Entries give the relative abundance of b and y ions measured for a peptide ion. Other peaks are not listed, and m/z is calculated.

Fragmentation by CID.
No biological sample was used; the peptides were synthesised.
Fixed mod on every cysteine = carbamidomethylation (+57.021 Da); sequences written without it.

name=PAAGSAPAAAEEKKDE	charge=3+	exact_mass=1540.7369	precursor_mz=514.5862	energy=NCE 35
#m/z (Th)  intensity  annotation
169.097  90  b2
240.134  50  b3
263.087  20  y2
297.156  30  b4
324.664  10  y5^2+
384.188  10  b5
389.185  10  y6^2+
391.182  40  y3
424.703  50  y7^2+
455.225  50  b6
460.222  50  y8^2+
519.277  20  y4
544.267  140  y10^2+
552.278  10  b7
579.786  60  y11^2+
623.315  180  b8
640.336  30  b14^2+
648.320  60  y5
651.812  500  y13^2+
687.331  1000  y14^2+
694.352  20  b9
697.849  30  b15^2+
722.849  660  y15^2+
765.389  20  b10
777.362  50  y6
848.400  40  y7
919.437  20  y8
1087.527  60  y10

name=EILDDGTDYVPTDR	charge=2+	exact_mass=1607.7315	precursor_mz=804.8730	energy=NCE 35
#m/z (Th)  intensity  annotation
471.245  30  b4
488.246  1000  y4
586.272  20  b5
587.315  160  y5
683.810  90  y12^2+
744.341  20  b7
750.378  60  y6
859.368  30  b8
865.405  90  y7
966.453  30  y8
1022.431  70  b9
1023.474  100  y9
1121.500  410  b10
1138.501  60  y10
1253.528  70  y11
1366.612  30  y12

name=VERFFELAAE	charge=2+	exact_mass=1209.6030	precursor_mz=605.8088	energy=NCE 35
#m/z (Th)  intensity  annotation
219.098  150  y2
229.118  10  b2
290.135  70  y3
385.219  40  b3
403.219  60  y4
404.703  20  b6^2+
461.245  30  b7^2+
491.753  20  y8^2+
496.764  260  b8^2+
532.261  1000  y5
556.275  30  y9^2+
679.330  90  y6
808.399  140  b6
826.398  20  y7
921.483  280  b7
982.499  30  y8
992.520  530  b8
1063.557  270  b9